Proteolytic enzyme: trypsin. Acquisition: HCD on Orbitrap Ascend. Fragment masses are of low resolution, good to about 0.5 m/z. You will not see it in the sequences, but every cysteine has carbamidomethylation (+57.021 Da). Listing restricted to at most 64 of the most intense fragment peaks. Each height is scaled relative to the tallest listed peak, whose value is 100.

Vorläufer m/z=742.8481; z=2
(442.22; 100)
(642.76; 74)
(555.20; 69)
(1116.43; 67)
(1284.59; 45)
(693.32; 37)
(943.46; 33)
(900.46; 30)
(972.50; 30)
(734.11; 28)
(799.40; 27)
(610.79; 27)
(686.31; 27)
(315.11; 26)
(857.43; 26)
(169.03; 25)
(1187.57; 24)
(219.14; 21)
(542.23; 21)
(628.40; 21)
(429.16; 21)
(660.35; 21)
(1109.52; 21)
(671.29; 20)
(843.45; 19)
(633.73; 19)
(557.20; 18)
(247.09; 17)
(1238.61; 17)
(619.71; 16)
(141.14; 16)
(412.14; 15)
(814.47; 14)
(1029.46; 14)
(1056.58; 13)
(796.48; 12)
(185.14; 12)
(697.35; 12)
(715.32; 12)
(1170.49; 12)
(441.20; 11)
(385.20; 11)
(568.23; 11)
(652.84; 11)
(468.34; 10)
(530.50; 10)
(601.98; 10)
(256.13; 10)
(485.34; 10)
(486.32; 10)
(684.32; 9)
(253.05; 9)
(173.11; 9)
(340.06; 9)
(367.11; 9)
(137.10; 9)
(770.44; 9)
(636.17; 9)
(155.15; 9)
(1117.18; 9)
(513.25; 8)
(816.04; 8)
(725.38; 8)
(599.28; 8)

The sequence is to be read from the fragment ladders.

Precursor at m/z 742.8481 and 2+, hence neutral mass 1483.682 Da.

y series, read from the C-terminus, beginning at water plus a proton (19.018):
y 155.15: +136.13 = residues left unassigned
y 315.11: +159.96 = C(+57.02)
y 429.16: +114.05 = N
y 542.23: +113.07 = L/I
y 671.29: +129.06 = E
y 770.44: +99.15 = V
y 857.43: +86.99 = S
y 972.50: +115.07 = D
y 1109.52: +137.02 = H
y 1238.61: +129.09 = E
Last y ion to MH+: 246.08 = tentatively D + M, or F + V, or M(+15.99) + V, order unknown

b series, N-terminal end first, starting from the mass of a proton (1.007):
b2 247.09: +246.08 = tentatively D + M, or F + V, or M(+15.99) + V, order unknown
b4 513.25: +266.16 = tentatively E + H, order unknown
b5 628.40: +115.15 = D
b6 715.32: +86.92 = S
b7 814.47: +99.15 = V
b8 943.46: +128.99 = E
b9 1056.58: +113.12 = L/I
b10 1170.49: +113.91 = N
From: last b ion; to: whole peptide (MH+ - H2O); difference: 296.19 = residues left unassigned

That gives [gap 246.08]EHDSVELNC[gap 136.13]; these steps do not settle the rest. L stands for leucine or isoleucine, which have the same mass.

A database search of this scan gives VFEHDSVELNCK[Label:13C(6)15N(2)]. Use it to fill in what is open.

246.08 Da is VF, whose residues add up to 246.137.
136.13 Da is K[Label:13C(6)15N(2)], whose residues add up to 136.109.
Its calculated mass is 1483.686 Da, and the precursor gives 1483.682.

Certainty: 99%
Fragment annotation:
| m/z | ion |
|---|---|
| 137.10 | y1-H2O |
| 155.15 | y1 |
| 219.14 | a2 |
| 247.09 | b2 |
| 315.11 | y2 |
| 412.14 | y3-NH3 |
| 429.16 | y3 |
| 485.34 | a4 |
| 513.25 | b4 |
| 542.23 | y4 |
| 555.20 | y9²⁺ |
| 628.40 | b5 |
| 671.29 | y5 |
| 693.32 | y11²⁺ |
| 697.35 | b6-H2O |
| 715.32 | b6 |
| 734.11 | parent-H2O²⁺ |
| 770.44 | y6 |
| 814.47 | b7 |
| 857.43 | y7 |
| 943.46 | b8 |
| 972.50 | y8 |
| 1056.58 | b9 |
| 1109.52 | y9 |
| 1170.49 | b10 |
| 1238.61 | y10 |